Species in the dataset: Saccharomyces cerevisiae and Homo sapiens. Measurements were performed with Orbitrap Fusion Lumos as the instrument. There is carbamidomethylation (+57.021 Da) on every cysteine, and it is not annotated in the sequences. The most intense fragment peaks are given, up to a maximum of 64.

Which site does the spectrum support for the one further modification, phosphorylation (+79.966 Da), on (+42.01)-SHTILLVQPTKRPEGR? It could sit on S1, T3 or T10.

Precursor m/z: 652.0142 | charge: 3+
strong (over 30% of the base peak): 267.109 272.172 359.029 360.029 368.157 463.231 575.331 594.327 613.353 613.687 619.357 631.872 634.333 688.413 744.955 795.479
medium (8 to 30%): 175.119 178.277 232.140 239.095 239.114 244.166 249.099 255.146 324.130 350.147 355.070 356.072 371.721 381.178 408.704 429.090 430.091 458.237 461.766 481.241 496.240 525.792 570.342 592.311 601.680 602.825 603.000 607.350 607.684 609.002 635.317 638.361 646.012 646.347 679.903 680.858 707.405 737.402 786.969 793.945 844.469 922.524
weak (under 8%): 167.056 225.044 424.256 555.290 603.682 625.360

Compatible with b(3) at 368.157, b(4) at 481.241 and b(5) at 594.327: T10. Not compatible: T3. When tested against b(2) at 267.109, b(3) at 368.157 and b(5) at 594.327, the placement at T10 holds and the placement at S1 does not. Position of the modification: T10. Written out: (+42.01)-SHTILLVQPT(+79.97)KRPEGR.

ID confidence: 0.99
Assignments: 175.119 (y(1)), 232.140 (y(2)), 239.114 (a(2)), 249.099 (b(2)-H2O), 267.109 (b(2)), 350.147 (b(3)-H2O), 368.157 (b(3)), 371.721 (y(6)²⁺), 458.237 (y(4)), 461.766 (y(8)-H3PO4²⁺), 463.231 (b(4)-H2O), 481.241 (b(4)), 525.792 (y(9)-H3PO4²⁺), 575.331 (y(10)-H3PO4²⁺), 594.327 (b(5)), 609.002 (y(15)³⁺), 619.357 (precursor-H3PO4³⁺), 631.872 (y(11)-H3PO4²⁺), 646.012 (precursor-H2O³⁺), 646.347 (precursor-H2O³⁺+i), 680.858 (y(11)²⁺), 688.413 (y(12)-H3PO4²⁺), 707.405 (b(6)), 737.402 (y(12)²⁺), 744.955 (y(13)-H3PO4²⁺), 793.945 (y(13)²⁺), 795.479 (y(14)-H3PO4²⁺), 844.469 (y(14)²⁺), 922.524 (y(8)-H3PO4)